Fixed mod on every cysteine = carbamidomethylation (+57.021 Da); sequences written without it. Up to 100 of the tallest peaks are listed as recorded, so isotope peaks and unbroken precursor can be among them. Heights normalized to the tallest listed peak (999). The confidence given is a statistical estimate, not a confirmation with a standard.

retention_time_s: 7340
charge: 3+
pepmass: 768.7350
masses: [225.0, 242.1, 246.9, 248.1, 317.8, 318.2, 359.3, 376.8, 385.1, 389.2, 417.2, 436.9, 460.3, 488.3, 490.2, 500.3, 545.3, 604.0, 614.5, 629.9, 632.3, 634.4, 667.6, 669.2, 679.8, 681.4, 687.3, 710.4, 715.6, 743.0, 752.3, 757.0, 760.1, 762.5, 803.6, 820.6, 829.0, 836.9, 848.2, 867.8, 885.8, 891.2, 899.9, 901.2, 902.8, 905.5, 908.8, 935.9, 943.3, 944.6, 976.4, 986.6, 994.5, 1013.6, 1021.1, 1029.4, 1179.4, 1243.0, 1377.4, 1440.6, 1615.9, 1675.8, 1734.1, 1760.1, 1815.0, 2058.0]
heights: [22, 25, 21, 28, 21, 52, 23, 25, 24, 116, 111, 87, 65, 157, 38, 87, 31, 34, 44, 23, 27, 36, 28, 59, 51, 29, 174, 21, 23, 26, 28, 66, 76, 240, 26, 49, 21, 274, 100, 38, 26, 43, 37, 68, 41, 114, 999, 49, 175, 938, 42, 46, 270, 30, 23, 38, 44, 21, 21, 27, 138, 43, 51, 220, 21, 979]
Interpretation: FVAVAGSGIDQFITEKPYYAK (0.99)
Intensity explained: 65%; Backbone bonds with an ion: 8 of 20; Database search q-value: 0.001; Neutral mass: 2303.183 Da
Peak assignments: 318.2: b3; 389.2: a4; 417.2: b4; 460.3: a5; 488.3: b5; 500.3: y8(2+); 545.3: b6; 614.5: b7-H2O; 632.3: b7; 743.0: y12-H2O(2+); 836.9: y14(2+); 908.8: y16(2+); 944.6: y17(2+); 994.5: y18(2+); 1615.9: y13; 1760.1: y15; 2058.0: y19

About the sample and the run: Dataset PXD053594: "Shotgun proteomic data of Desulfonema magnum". The sample material stems from Desulfonema magnum str. Montpellier. Sample conditions: material: cells; medium: succinate; extract: whole-cell lysate, in-solution tryptic digest (shotgun). The proteins underwent trypsin digestion. Measurements were performed with Bruker Daltonics amaZon series as the instrument. Fragment masses are of low resolution, good to about 0.5 m/z.